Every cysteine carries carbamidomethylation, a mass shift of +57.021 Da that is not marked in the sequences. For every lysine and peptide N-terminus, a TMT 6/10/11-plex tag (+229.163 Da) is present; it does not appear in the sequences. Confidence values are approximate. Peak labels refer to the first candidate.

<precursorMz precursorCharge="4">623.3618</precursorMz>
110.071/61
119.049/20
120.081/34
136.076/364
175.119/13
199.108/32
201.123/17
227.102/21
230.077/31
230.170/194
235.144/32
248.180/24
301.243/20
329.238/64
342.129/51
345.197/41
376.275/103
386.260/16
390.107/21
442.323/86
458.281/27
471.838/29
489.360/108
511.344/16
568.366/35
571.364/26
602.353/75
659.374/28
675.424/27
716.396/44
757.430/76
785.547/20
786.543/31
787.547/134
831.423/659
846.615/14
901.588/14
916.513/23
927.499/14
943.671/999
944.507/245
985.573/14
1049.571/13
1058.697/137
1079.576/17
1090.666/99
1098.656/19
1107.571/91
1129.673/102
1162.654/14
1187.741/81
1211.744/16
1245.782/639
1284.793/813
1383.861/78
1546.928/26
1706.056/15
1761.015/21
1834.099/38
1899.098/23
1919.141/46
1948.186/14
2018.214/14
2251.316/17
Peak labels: 376.28 (y1), 489.36 (y2), 846.62 (y3), 943.67 (y4), 1058.70 (y5), 1187.74 (y6), 1284.79 (y7), 1383.86 (y8), 1546.93 (y9), 329.24 (b1), 442.32 (b2), 602.35 (b3), 659.37 (b4), 716.40 (b5), 831.42 (b6), 944.51 (b7), 1107.57 (b8), 1049.57 (b15-NH3^2+), 301.24 (a1), 916.51 (a7), 1079.58 (a8), 199.11 (internal PE-CO), 227.10 (internal PE), 230.08 (internal GGD), 342.13 (internal PED), 390.11 (internal CGGD), 136.08 (imm(Y)), 230.17 (cleaved tag)
Candidate sequences:
#1 VLCGGDIYVPEDPKLK, probability 0.99
Molecular formula: C105[13C]12H191N22[15N]3O31S
Calculated monoisotopic mass: 2489.4172 Da
Precursor error: +0.4 ppm
Backbone bonds with an ion: 15 of 15
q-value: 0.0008
Precursor neutral mass: 2489.418 Da
Order taken from the database: none

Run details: The analysed material came from Homo sapiens. The sample: material: esophageal biopsy; multiplexed: Barrett's esophagus, paired adjacent normal and non-Barrett's control biopsies. Protein digestion was performed with trypsin. The mass spectrometer used for acquisition was Q Exactive HF-X. Peaks come from MaxQuant's processed lists, in which most multiply charged fragments are given as 1+.